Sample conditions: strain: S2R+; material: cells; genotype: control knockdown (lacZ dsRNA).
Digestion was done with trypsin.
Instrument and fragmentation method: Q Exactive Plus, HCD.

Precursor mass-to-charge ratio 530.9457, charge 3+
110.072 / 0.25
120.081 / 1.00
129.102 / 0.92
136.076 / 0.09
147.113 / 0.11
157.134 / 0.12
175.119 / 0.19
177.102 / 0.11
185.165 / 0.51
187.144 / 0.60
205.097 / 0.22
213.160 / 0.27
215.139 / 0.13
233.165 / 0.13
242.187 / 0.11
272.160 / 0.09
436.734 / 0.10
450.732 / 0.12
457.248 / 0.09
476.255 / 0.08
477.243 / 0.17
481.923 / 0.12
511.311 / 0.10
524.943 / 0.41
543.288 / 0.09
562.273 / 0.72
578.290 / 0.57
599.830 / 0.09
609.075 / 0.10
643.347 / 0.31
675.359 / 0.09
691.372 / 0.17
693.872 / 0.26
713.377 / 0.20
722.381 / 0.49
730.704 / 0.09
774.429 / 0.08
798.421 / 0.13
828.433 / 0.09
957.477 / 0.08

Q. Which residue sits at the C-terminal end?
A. It is arginine (R).

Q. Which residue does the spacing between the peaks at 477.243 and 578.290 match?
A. They sit 101.047 apart, and that matches threonine (T) (residue mass 101.048).

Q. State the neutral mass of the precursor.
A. By the relation M = (m/z − 1.00728) × 3, M is 1589.815 Da.

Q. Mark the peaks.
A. 175.119 [y1 +R], 477.243 [y4 +STN], 578.290 [y5 +T], 691.372 [y6 +L], 828.433 [y7 +H], 957.477 [y8 +E], 543.288 [y9++ +K], 599.830 [y10++ +L], 643.347 [y11++ +S], 693.872 [y12++ +T], 722.381 [y13++ +G], 481.923 [y13+++], 205.097 [b2 +FG], 450.732 [b8++], 713.377 [y13-H2O++], 177.102 [a2], 524.943 [p-H2O+++], 187.144 [int(LT-CO)], 215.139 [int(LT)], 242.187 [int(LK)], 110.072 [H immonium], 120.081 [F immonium]

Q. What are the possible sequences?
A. FGTSLKEHLTSTNR, probability 0.99